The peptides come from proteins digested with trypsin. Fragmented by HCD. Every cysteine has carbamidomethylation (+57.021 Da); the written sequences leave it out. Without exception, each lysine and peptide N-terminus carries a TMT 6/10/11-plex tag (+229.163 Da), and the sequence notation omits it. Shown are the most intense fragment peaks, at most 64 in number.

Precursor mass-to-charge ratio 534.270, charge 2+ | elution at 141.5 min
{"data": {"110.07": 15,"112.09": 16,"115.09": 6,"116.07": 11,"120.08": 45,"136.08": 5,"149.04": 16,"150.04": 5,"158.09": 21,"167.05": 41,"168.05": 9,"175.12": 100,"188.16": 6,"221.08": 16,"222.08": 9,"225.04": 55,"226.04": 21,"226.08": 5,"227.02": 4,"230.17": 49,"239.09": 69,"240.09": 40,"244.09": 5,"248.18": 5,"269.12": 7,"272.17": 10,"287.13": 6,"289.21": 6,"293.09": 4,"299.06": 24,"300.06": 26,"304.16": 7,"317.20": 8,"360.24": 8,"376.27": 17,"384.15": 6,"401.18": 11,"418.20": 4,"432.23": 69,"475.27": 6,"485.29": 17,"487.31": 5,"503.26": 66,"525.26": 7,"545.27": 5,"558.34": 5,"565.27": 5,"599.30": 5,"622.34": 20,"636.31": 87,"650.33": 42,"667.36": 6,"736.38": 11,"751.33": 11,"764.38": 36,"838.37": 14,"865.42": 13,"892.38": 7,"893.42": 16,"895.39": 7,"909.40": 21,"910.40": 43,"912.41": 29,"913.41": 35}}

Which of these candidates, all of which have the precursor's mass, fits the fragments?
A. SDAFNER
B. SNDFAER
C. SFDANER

(A)
Tally of matched b and y ions: 12 for A, 6 for B and 8 for C.

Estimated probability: 99%
Peak annotations: 112.09 [immonium R-NH3], 120.08 [immonium F], 158.09 [y1-NH3], 175.12 [y1], 226.08 [internal NE-H2O], 230.17 [tag ion], 244.09 [internal NE], 287.13 [y2-NH3], 289.21 [a1], 304.16 [y2], 317.20 [b1], 401.18 [y3-NH3], 418.20 [y3], 432.23 [b2], 475.27 [a3], 503.26 [b3], 525.26 [precursor-H2O 2+], 565.27 [y4], 622.34 [a4], 636.31 [y5], 650.33 [b4], 736.38 [a5], 751.33 [y6], 764.38 [b5], 865.42 [a6], 893.42 [b6]